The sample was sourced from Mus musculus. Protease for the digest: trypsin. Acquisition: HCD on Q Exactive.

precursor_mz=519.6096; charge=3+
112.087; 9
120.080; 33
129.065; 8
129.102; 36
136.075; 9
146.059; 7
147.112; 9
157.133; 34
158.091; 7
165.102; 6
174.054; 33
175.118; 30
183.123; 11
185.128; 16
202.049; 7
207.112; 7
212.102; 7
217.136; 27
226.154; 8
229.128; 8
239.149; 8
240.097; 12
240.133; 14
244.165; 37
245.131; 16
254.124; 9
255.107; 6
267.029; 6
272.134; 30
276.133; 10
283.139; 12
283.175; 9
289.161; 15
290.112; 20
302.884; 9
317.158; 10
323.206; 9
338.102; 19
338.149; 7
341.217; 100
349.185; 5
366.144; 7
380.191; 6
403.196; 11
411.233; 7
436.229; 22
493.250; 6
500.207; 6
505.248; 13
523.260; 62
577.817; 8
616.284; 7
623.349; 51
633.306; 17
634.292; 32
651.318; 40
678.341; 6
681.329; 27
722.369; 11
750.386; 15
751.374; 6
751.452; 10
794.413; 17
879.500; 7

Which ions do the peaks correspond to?
147.112 = y1 +K, 244.165 = y2 +P, 341.217 = y3 +P, 623.349 = y6 +PGQ, 879.500 = y8 +QK, 577.817 = y10²⁺ +FQ, 722.369 = y12²⁺ +AW(diox), 185.128 = b2 +LA, 403.196 = b3 +W(diox), 129.102 = y1-H2O, 226.154 = y2-H2O, 323.206 = y3-H2O, 678.341 = y11-NH3²⁺, 157.133 = a2, 283.139 = PGQ internal, 283.175 = KPG internal, 380.191 = PGQP internal, 411.233 = QKPG internal, 120.080 = imm(F)

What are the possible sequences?
LAW(diox)FQQKPGQPPK
Confidence: high, 90%

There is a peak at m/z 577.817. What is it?
Identity of m/z 577.817: y10²⁺ - the last 10 residues (FQQKPGQPPK), charge 2+.

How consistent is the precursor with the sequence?
Calculation gives m/z 519.6122, hence an error of -5.0 ppm.